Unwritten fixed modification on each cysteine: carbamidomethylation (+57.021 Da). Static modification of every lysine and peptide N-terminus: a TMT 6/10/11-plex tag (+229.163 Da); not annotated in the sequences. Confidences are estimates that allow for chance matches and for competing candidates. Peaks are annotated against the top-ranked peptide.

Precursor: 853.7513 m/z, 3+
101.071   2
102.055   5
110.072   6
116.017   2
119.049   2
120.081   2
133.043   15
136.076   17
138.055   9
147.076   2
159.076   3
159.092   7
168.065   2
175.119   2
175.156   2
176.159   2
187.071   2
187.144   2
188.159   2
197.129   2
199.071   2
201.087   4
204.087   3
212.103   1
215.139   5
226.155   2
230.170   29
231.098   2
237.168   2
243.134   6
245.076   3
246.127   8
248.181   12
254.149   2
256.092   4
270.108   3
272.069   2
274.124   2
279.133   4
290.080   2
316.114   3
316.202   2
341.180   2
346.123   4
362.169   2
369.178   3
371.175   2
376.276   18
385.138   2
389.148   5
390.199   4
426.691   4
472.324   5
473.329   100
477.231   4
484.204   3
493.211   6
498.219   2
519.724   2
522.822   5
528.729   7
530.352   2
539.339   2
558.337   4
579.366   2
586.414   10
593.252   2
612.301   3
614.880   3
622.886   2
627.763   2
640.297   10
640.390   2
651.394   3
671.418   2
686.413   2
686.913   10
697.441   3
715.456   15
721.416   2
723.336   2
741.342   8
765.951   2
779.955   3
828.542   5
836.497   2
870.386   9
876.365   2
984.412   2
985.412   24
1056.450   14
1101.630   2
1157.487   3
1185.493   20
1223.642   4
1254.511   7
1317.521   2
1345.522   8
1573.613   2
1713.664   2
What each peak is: 473.33 y2, 230.17 intact tag, 985.41 b6, 1185.49 b8, 376.28 y1, 136.08 imm. Y, 715.46 y4, 133.04 imm. C(cam), 1056.45 b7, 640.30 b3, 586.41 y3, 870.39 b5, 741.34 b4, 246.13 internal CI-CO, 1345.52 b9, 243.13 internal IE, 828.54 y5, 102.06 imm. E, 389.15 internal CID, 215.14 internal TI, 477.23 b2, 346.12 internal TED, 390.20 b1, 201.09 internal AE, 697.44 y4-H2O, 159.08 internal GT, 245.08 internal ED, 316.11 internal EDA, 612.30 a3, 290.08 internal EC, 272.07 internal EC-H2O, 187.07 internal DA, 187.14 internal TI-CO, 1101.63 y8, 1317.52 a9, 197.13 internal TI-H2O, 237.17 y2^2+, 231.10 internal TE, 723.34 b4-H2O, 274.12 internal CI
Hits:
1) CSYTEDAECIDGTIEIPK 99%
Mods: only the fixed ones; Formula: C103[13C]8H177N23[15N]2O39S2; Intensity explained: 68%; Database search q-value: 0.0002

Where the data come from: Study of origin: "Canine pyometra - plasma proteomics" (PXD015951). Organism of origin: Canis lupus familiaris. Recorded for this sample: material: blood plasma. The peptides result from digestion with trypsin. Analysis was carried out on Q Exactive Plus.